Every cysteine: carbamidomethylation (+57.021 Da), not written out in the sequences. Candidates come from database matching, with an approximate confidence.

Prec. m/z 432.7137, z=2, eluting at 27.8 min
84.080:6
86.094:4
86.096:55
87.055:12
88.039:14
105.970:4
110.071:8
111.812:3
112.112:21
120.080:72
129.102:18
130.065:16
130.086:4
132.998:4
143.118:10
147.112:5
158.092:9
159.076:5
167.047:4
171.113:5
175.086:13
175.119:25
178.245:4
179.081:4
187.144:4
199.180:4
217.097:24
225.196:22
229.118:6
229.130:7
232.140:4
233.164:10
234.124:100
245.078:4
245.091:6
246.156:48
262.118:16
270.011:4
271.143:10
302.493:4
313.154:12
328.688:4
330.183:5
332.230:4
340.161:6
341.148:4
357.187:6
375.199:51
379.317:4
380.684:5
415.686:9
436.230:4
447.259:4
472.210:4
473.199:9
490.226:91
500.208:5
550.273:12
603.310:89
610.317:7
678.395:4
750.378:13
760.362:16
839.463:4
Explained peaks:
y1 +R	175.119
y2 +A	246.156
y5 +IDE	603.310
y6 +F	750.378
b2 +NF	262.118
b3 +I	375.199
b4 +D	490.226
y1-NH3	158.092
y2-NH3	229.130
y3-H2O	357.187
b2-NH3	245.091
b4-NH3	473.199
a1	87.055
a2	234.124
int(ID)	229.118
int(DE)	245.078
immonium L/I	86.096
immonium D	88.039
immonium F	120.080
Best candidate: NFIDEAR
How sure: almost certain
Not ruled out: none
PTMs: none
Elemental formula: C37H57N11O13
Mass error: -1.0 ppm
Cleavages seen: 6 of 6
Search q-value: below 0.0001
Neutral mass: 863.413 Da

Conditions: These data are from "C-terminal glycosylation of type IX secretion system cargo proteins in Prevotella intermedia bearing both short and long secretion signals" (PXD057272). The origin of the sample is Prevotella intermedia ATCC 25611 = DSM 20706. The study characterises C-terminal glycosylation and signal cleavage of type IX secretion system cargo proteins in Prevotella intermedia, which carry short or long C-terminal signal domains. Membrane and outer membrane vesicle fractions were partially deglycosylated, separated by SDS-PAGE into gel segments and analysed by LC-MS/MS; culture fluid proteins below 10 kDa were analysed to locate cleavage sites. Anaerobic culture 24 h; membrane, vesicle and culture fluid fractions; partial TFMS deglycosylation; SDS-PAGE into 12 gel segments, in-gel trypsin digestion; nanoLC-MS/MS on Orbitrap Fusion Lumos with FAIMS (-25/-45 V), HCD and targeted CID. Recorded for this sample: strain: ATCC 25611; medium: brain-heart infusion and tryptic soy broth with hemin, vitamin K and cysteine; time: 24 h growth. Digestion enzyme: trypsin. The instrument in this experiment was Orbitrap Fusion Lumos.